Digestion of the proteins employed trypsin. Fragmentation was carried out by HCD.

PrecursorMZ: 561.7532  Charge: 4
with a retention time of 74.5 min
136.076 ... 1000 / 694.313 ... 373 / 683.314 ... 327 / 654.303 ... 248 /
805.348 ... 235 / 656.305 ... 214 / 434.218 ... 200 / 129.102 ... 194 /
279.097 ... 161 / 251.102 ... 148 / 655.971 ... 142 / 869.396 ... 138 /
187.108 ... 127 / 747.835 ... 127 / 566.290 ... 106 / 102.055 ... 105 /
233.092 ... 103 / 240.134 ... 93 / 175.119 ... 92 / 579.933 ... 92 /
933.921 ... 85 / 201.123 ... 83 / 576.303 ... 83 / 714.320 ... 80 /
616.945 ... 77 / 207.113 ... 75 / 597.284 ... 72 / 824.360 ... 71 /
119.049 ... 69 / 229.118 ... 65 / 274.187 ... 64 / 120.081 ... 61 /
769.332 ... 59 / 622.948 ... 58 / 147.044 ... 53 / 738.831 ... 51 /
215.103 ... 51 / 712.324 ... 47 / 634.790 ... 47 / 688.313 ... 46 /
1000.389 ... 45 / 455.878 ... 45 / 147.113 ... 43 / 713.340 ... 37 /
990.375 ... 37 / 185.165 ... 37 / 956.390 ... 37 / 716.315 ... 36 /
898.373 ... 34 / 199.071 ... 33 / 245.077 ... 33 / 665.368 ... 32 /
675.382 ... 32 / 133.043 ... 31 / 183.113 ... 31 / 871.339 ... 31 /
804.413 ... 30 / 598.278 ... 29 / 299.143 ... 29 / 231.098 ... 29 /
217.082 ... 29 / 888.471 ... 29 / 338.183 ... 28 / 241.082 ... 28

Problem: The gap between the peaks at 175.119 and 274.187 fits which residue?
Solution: Gap 99.068: valine (V), residue mass 99.068.

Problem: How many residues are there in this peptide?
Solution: It has 18 residues.

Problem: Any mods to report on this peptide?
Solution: Yes. Modification list: deamidation on N13 and carbamidomethylation on C16.

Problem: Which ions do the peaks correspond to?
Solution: y1 = 175.119 | y2 = 274.187 | y3 = 434.218 | y4 = 597.284 | y4(2+) = 299.143 | y5 = 654.303 | y6 = 769.332 | y7 = 898.373 | y10(2+) = 634.790 | y11(2+) = 683.314 | y11(3+) = 455.878 | y12(2+) = 747.835 | y13(2+) = 805.348 | y14(2+) = 869.396 | y14(3+) = 579.933 | y15(2+) = 933.921 | y15(3+) = 622.948 | y16(3+) = 655.971 | y17(3+) = 694.313 | b2 = 279.097 | b14(2+) = 824.360 | y12-H2O(2+) = 738.831 | a2 = 251.102 | DV-CO internal = 187.108 | VE-CO internal = 201.123 | DV internal = 215.103 | DE-CO internal = 217.082 | VE internal = 229.118 | DE internal = 245.077 | PVRDEN[Deamidated] internal = 712.324 | imm(E) = 102.055 | imm(C(cam)) = 133.043 | imm(Y) = 136.076 | y16(3+) M+1 = 656.305

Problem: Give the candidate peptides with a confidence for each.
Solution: YDVEKDEPVRDEN[Deamidated]GYC[Carbamidomethyl]VR (firm)

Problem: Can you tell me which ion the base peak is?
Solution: mz=136.076; ion=imm(Y); description=the immonium ion of tyrosine

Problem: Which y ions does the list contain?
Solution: y1, y2, y3, y4, y5, y6, y7, y10, y11, y12, y13, y14, y15, y16 and y17.